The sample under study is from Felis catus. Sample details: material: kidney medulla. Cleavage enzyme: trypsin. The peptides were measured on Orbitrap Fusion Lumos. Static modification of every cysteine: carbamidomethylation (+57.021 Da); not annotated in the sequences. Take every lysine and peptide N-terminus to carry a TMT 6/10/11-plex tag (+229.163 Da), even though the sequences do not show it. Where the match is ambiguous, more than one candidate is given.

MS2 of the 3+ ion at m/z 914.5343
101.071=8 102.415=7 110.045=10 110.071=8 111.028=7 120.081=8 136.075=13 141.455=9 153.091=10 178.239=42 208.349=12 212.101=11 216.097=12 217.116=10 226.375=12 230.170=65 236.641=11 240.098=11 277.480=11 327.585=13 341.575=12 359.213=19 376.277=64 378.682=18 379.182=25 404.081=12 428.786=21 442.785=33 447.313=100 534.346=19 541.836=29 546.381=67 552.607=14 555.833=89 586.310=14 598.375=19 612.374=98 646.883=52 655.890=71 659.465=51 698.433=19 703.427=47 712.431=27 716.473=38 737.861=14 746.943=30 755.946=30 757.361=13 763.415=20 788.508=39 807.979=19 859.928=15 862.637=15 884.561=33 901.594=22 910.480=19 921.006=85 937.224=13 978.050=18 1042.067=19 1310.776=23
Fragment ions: {"101.071": "immonium Q", "216.097": "internal SQ", "230.170": "tag ion", "359.213": "b_1", "376.277": "y_1", "442.785": "b_4^2+", "447.313": "y_2", "546.381": "y_3", "555.833": "b_6^2+", "612.374": "b_7^2+", "646.883": "b_8-18^2+", "655.890": "b_8^2+", "659.465": "y_4", "703.427": "b_9-18^2+", "712.431": "b_9^2+", "716.473": "b_2", "746.943": "b_10-18^2+", "755.946": "b_10^2+", "788.508": "y_5", "884.561": "b_4", "901.594": "y_6", "921.006": "b_13^2+", "1042.067": "b_15^2+", "1310.776": "b_8"}
Assignment: EKPAPELSLSSQDLELVAK
Conf.: very strong, 99%
Elemental formula: C114[13C]12H212N25[15N]3O38 | Monoisotopic mass: 2740.5831 Da | Intensity explained: 67% | Bond coverage: 14 of 18 | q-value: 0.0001 | Protein match: CIDE-N domain-containing protein (DFFA, A0ABI8A1H0) | Observed mass: 2740.581 Da